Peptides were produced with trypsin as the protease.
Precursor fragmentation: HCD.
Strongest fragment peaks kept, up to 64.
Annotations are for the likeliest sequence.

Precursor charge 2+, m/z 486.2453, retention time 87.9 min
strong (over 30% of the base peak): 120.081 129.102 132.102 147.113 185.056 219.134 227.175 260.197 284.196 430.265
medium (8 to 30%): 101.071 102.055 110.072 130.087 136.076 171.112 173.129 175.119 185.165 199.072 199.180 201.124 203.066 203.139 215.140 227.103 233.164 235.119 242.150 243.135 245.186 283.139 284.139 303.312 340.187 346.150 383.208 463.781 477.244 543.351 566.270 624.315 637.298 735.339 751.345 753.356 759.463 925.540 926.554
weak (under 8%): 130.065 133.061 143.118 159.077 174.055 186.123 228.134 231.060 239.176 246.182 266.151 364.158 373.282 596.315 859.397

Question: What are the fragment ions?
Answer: {"102.055": "imm E", "110.072": "imm H", "120.081": "imm F", "132.102": "y1", "201.124": "y2-H2O", "219.134": "y2", "235.119": "b2", "340.187": "PEL internal", "346.150": "b3-H2O", "364.158": "b3", "477.244": "b4", "596.315": "a5", "624.315": "b5", "735.339": "b6-H2O", "753.356": "b6"}

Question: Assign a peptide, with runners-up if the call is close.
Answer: HPELFESL
Assignment confidence: secure, 99%

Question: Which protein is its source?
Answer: 26S proteasome regulatory subunit 8 homolog (RPT6, A0A1D8PI93, Candida albicans), residues 166 to 173.

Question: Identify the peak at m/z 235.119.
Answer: The annotation at m/z 235.119 is b2, which stands for the first 2 residues (HP), charge 1+.

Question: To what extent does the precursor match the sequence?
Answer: By calculation the m/z is 486.2453, which means an error of +0.1 ppm.